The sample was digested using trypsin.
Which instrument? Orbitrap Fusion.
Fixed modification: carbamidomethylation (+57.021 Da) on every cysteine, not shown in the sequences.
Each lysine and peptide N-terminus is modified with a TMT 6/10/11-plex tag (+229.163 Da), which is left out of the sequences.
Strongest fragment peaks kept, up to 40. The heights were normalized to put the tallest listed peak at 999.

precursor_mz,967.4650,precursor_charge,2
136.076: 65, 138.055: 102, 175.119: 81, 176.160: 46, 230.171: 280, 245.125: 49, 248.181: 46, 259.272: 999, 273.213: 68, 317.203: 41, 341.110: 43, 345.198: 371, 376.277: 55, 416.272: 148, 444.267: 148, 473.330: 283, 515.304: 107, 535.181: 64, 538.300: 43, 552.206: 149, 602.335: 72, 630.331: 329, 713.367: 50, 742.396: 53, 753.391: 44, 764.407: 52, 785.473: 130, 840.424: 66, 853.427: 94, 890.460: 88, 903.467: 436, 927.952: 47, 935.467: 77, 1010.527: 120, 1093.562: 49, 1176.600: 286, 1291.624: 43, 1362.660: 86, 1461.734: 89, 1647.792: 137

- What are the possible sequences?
    DVADM[Oxidation]M[Oxidation]GISQSYISR	99%

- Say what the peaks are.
  345.198	b_1+
630.331	b_4+
230.171	cleaved tag
416.272	a_2+
444.267	b_2+
1010.527	y_9+
515.304	b_3+
175.119	y_1+
935.467	parent-CH4SO++
602.335	a_4+
840.424	y_7+
136.076	imm Y
713.367	b_5-CH4SO+
245.125	y_2-NH3+
1093.562	y_10-CH4SO+
753.391	y_6+
538.300	y_4+
317.203	a_1+

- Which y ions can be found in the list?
  y1, y4, y6, y7 and y9.

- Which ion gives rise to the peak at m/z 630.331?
  The peak at m/z 630.331 belongs to b_4+, i.e. the first 4 residues (DVAD), charge 1+.

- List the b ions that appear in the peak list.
  b1, b2, b3 and b4.

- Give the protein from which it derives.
  RNA polymerase sigma-E factor (sigE, P06222), residues 208 to 222.